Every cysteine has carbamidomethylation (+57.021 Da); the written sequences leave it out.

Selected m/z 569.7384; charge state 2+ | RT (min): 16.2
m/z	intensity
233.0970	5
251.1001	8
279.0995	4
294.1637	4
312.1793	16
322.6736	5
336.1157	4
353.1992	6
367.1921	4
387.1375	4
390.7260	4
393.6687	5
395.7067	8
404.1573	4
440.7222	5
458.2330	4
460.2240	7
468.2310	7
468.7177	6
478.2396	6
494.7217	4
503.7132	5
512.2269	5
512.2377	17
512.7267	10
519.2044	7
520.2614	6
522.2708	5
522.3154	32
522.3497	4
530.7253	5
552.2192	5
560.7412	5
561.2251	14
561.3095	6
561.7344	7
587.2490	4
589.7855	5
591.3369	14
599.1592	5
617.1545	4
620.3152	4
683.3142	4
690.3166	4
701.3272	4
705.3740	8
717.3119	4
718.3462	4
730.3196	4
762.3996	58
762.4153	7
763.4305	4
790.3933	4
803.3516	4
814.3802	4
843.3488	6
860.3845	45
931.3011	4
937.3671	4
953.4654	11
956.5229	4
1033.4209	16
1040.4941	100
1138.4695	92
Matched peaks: 312.1793 y2 +HR; 522.3154 y4 +PL; 803.3516 y6 +NS(ph); 860.3845 y7 +G; 512.2269 y8^2 +Y; 279.0995 b2 +DY; 336.1157 b3 +G; 617.1545 b5 +NS(ph); 591.3369 y5-H3PO4; 705.3740 y6-H3PO4; 353.1992 y6-H3PO4^2; 393.6687 y6-NH3^2; 762.3996 y7-H3PO4; 843.3488 y7-NH3; 503.7132 y8-NH3^2; 599.1592 b5-H2O; 251.1001 a2; 560.7412 p-H2O^2; 561.2251 p-NH3^2; 1138.4695 p
Likeliest peptide: DYGNS(ph)PLHR (confidence 99%)
PTMs: phosphorylation on S5
Calculated monoisotopic mass: 1137.4604 Da
Mass error: +1.6 ppm
Share of listed intensity explained: 50%
Source protein: Polypyrimidine tract-binding protein 1 (PTBP1, P26599)
Protein positions: 455-463
Order not shown by the fragments: N4-S5, P6-L7, H8-R9

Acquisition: This one is from Homo sapiens. The sample: strain: HEK293T; material: cell lysate; extract: TiO2 phosphopeptide enrichment. The enzyme used for digestion was trypsin.